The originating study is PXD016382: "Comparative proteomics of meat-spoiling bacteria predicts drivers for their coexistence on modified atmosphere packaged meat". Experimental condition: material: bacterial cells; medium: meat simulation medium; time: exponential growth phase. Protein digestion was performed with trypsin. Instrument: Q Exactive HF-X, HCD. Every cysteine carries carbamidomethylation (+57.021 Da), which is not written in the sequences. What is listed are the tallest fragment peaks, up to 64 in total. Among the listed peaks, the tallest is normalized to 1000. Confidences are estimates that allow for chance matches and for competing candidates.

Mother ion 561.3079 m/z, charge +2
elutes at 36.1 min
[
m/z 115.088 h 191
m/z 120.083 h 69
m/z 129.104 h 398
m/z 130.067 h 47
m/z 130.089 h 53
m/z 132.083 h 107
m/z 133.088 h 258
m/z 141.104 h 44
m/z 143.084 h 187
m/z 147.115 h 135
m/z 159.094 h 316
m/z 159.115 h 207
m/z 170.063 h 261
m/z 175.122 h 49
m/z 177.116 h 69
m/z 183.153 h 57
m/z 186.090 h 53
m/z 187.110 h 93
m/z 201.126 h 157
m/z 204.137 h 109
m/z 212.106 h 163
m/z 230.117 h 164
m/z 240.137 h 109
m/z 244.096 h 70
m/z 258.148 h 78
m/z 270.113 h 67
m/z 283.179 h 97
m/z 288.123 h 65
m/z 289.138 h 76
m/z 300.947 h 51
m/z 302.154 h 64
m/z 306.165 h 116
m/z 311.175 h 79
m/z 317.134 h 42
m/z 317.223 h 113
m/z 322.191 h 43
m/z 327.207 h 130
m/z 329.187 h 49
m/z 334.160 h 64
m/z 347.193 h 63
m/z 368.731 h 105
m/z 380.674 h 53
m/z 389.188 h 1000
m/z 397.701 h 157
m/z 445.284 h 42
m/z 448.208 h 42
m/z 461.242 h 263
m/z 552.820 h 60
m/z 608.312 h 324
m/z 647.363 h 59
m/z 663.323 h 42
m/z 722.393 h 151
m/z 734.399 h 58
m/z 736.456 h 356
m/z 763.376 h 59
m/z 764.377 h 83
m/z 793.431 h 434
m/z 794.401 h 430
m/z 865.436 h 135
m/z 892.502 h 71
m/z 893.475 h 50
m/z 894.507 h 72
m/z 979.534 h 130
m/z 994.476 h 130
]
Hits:
1) AASVANYQLGK, 0.99
Chemical formula: C49H80N14O16; Calculated monoisotopic mass: 1120.5877 Da; Intensity explained: 29%; Bond coverage: 8 of 10; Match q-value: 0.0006; Protein: Fumarate hydratase class II (fumC, A0A2X0QJE4); Observed mass: 1120.601 Da; Order not fixed by the main ion series: N6-Y7
Marked peaks:
147.115 y1
204.137 y2
317.223 y3
445.284 y4
722.393 y6
793.431 y7
892.502 y8
979.534 y9
143.084 b2
230.117 b3
329.187 b4
129.104 y1-H2O
130.089 y1-NH3
187.110 y2-NH3
212.106 b3-H2O
311.175 b4-H2O
115.088 a2
Probable second peptide in the scan: KEMSPVEFR, 2+, precursor 561.79. Ions: y1 175.122, b2 258.148, y2 322.191, y5 647.363, y6 734.399, y7 865.436, y8 994.476